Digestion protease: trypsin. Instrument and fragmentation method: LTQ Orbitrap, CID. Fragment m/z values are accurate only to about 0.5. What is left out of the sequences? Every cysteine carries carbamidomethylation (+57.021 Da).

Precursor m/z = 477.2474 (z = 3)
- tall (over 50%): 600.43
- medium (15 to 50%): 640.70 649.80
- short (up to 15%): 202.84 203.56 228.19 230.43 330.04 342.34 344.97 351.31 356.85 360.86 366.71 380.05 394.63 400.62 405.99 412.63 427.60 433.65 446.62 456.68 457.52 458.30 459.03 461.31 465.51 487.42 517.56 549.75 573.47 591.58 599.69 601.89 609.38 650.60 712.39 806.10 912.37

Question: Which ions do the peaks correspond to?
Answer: 712.39 (y6), 356.85 (y6²⁺), 912.37 (y8 +IS), 456.68 (y8²⁺), 549.75 (y9²⁺ +W), 600.43 (y10²⁺ +T), 649.80 (y11²⁺ +V), 640.70 (y11-H2O²⁺)

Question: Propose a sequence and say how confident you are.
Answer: MVTWISGTEHIR (confident, 99%)